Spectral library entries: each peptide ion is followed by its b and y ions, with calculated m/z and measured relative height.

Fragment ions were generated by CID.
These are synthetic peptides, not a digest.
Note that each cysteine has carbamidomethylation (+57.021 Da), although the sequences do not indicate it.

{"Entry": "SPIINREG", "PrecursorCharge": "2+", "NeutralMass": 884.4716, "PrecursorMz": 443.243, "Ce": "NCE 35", "ms2": [[185.092, 0.16, "b2+"], [205.082, 0.02, "y2+"], [298.176, 0.39, "b3+"], [341.206, 0.06, "b6++"], [351.201, 0.32, "y6++"], [361.183, 0.08, "y3+"], [399.727, 0.58, "y7++"], [405.727, 0.31, "b7++"], [411.260, 0.24, "b4+"], [475.226, 0.89, "y4+"], [525.303, 0.09, "b5+"], [588.310, 1.00, "y5+"], [681.404, 0.07, "b6+"], [701.394, 0.47, "y6+"]]}

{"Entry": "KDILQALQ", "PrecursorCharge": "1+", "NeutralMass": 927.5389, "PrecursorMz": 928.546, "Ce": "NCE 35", "ms2": [[357.213, 0.03, "b3+"], [459.256, 0.02, "y4+"], [470.297, 0.04, "b4+"], [572.340, 0.02, "y5+"], [598.356, 0.08, "b5+"], [669.393, 0.22, "b6+"], [685.424, 0.02, "y6+"], [782.477, 1.00, "b7+"], [800.451, 0.04, "y7+"]]}

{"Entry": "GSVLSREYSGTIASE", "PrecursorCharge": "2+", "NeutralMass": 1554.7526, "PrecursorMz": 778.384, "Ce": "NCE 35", "ms2": [[235.092, 0.13, "y2+"], [244.129, 0.01, "b3+"], [306.130, 0.26, "y3+"], [357.213, 0.03, "b4+"], [419.214, 0.20, "y4+"], [444.245, 0.03, "b5+"], [490.246, 0.02, "b9++"], [520.261, 0.08, "y5+"], [569.280, 0.10, "b11++"], [577.283, 0.24, "y6+"], [600.346, 0.16, "b6+"], [625.822, 0.31, "b12++"], [656.823, 0.08, "y12++"], [661.341, 0.94, "b13++"], [664.315, 0.58, "y7+"], [704.857, 1.00, "b14++"], [706.357, 0.24, "y13++"], [729.389, 0.23, "b7+"], [749.873, 0.14, "y14++"], [827.378, 0.12, "y8+"], [892.452, 0.83, "b8+"], [956.421, 0.08, "y9+"], [979.484, 0.48, "b9+"], [1036.506, 0.14, "b10+"], [1112.522, 0.08, "y10+"], [1137.553, 0.52, "b11+"], [1199.554, 0.14, "y11+"], [1250.638, 0.97, "b12+"], [1312.638, 0.04, "y12+"], [1321.675, 0.46, "b13+"], [1408.707, 0.02, "b14+"]]}

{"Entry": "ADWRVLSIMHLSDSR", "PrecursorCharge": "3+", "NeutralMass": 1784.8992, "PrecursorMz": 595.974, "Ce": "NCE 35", "ms2": [[262.151, 0.69, "y2+"], [357.680, 0.10, "y6++"], [423.200, 0.06, "y7++"], [464.210, 0.18, "y4+"], [523.258, 0.02, "y9++"], [529.252, 0.04, "b4+"], [577.294, 0.22, "y5+"], [579.800, 0.02, "y10++"], [605.313, 0.22, "b10++"], [629.335, 0.02, "y11++"], [661.856, 0.18, "b11++"], [705.372, 0.04, "b12++"], [714.353, 0.18, "y6+"], [741.404, 0.04, "b6+"], [762.885, 1.00, "b13++"], [828.436, 0.06, "b7+"], [845.393, 0.06, "y7+"], [941.520, 0.12, "b8+"], [1072.561, 0.16, "b9+"]]}

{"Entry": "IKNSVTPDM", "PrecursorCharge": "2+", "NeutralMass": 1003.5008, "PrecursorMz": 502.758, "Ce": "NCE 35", "ms2": [[150.058, 0.04, "y1+"], [242.186, 0.05, "b2+"], [265.085, 0.04, "y2+"], [322.192, 0.02, "b6++"], [356.229, 0.02, "b3+"], [362.138, 0.53, "y3+"], [370.719, 0.01, "b7++"], [428.232, 0.10, "b8++"], [443.261, 0.03, "b4+"], [446.216, 0.04, "y8++"], [463.186, 0.79, "y4+"], [542.330, 0.65, "b5+"], [562.254, 0.02, "y5+"], [643.377, 1.00, "b6+"], [649.286, 0.01, "y6+"], [740.430, 0.02, "b7+"], [763.329, 0.10, "y7+"], [855.457, 0.11, "b8+"], [891.424, 0.04, "y8+"]]}

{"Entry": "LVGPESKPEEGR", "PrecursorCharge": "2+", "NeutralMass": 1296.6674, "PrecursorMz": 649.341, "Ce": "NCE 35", "ms2": [[232.140, 0.07, "y2+"], [361.183, 0.04, "y3+"], [401.706, 0.01, "y7++"], [466.228, 0.01, "y8++"], [496.277, 0.02, "b5+"], [514.754, 0.19, "y9++"], [543.265, 1.00, "y10++"], [583.309, 0.02, "b6+"], [587.278, 0.37, "y5+"], [592.799, 0.11, "y11++"], [711.404, 0.05, "b7+"], [715.373, 0.07, "y6+"], [802.405, 0.15, "y7+"], [931.448, 0.01, "y8+"], [937.499, 0.04, "b9+"], [1028.501, 0.02, "y9+"], [1066.542, 0.10, "b10+"], [1085.522, 0.12, "y10+"], [1123.563, 0.02, "b11+"]]}

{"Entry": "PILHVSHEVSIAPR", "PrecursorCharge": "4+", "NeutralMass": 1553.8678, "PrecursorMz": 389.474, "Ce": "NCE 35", "ms2": [[136.589, 0.02, "y2++"], [172.108, 0.03, "y3++"], [175.119, 0.09, "y1+"], [211.144, 0.05, "b2+"], [228.650, 0.07, "y4++"], [231.147, 0.07, "b4++"], [262.154, 0.04, "b7+++"], [272.172, 0.50, "y2+"], [280.681, 0.04, "b5++"], [303.503, 0.03, "y8+++"], [305.168, 0.22, "b8+++"], [321.700, 0.02, "y6++"], [324.228, 0.05, "b3+"], [332.514, 0.04, "y9+++"], [338.191, 1.00, "b9+++"], [343.209, 0.66, "y3+"], [365.537, 0.05, "y10+++"], [367.201, 0.54, "b10+++"], [392.727, 0.03, "b7++"], [404.896, 0.03, "b11+++"], [411.223, 0.03, "y11+++"], [428.575, 0.05, "b12+++"], [448.918, 0.11, "y12+++"], [454.751, 0.03, "y8++"], [456.293, 0.24, "y4+"], [457.248, 0.96, "b8++"], [461.287, 0.07, "b4+"], [486.612, 0.05, "y13+++"], [498.267, 0.07, "y9++"], [506.782, 0.33, "b9++"], [543.325, 0.80, "y5+"], [547.801, 0.10, "y10++"], [550.298, 0.41, "b10++"], [560.355, 0.04, "b5+"], [606.840, 0.05, "b11++"], [642.393, 0.02, "y6+"], [647.388, 0.02, "b6+"]]}